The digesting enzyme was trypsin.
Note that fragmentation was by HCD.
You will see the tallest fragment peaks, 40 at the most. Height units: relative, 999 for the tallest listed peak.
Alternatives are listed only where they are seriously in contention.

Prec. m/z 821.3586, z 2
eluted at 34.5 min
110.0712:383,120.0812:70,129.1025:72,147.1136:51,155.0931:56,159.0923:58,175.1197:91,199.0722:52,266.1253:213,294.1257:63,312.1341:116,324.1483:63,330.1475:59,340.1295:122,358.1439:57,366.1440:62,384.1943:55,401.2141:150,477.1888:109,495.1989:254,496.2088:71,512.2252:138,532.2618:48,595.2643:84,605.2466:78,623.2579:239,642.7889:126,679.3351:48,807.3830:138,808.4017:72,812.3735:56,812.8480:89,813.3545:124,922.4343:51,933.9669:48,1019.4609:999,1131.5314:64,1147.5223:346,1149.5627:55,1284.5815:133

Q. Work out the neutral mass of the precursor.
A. 1640.703 Da, i.e. (m/z − 1.00728) × 2.

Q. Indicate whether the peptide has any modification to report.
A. Yes, the peptide carries acetylation on the N-terminus.

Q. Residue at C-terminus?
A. Arginine [R].

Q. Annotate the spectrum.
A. imm(H) 110.0712, imm(F) 120.0812, imm(W) 159.0923, y1 175.1197, internal HQ 266.1253, internal WH 324.1483, a2 330.1475, b2-H2O 340.1295, b2 358.1439, y3-NH3 384.1943, y3 401.2141, b3-H2O 477.1888, b3 495.1989, y4 532.2618, a4 595.2643, b4-H2O 605.2466, b4 623.2579, y10 2+ 642.7889, y5 679.3351, y6 807.3830, precursor-NH3 2+ 812.8480, precursor-NH3 2+ iso1 813.3545, y8 1019.4609, y9 1147.5223, y10 1284.5815

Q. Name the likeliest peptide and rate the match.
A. (ac)-EWHQPDQFMPER - secure

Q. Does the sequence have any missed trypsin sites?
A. No.

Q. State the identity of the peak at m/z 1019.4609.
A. Peak at m/z 1019.4609, assigned y8: the last 8 residues (PDQFMPER), charge 1+.

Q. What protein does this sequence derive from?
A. Steroid 17-alpha-hydroxylase/17,20 lyase (CYP17A1, P05093), residues 405 to 416.